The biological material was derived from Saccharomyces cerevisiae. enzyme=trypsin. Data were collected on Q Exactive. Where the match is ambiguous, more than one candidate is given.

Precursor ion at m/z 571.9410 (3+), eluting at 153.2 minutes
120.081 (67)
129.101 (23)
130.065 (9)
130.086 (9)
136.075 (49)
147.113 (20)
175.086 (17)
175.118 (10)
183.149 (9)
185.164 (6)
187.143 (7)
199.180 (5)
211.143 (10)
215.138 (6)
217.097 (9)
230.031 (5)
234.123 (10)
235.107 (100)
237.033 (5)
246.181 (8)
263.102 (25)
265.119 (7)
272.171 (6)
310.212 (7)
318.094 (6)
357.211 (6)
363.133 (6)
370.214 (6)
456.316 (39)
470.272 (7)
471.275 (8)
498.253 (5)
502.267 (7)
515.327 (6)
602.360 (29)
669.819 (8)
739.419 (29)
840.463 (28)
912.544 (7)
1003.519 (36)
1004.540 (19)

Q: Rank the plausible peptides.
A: DFIC[+45.9877]SVYTHSLNLR (near certain)

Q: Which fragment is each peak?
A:
120.081	F immonium
136.075	Y immonium
175.118	y(1)
235.107	a(2)
237.033	internal C[+45.9877]S
263.102	b(2)
265.119	internal YT
370.214	y(6)²⁺
502.267	y(8)²⁺
515.327	y(4)
602.360	y(5)
669.819	y(11)²⁺
739.419	y(6)
840.463	y(7)
1003.519	y(8)

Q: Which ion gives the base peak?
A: m/z 235.107 represents a(2), namely the first 2 residues (DF), charge 1+, minus CO.

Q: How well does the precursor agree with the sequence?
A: A theoretical m/z of 571.9411 puts the error at -0.2 ppm.

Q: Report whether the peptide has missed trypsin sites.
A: None were missed.

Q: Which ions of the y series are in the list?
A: y1, y4, y5, y6, y7, y8 and y11.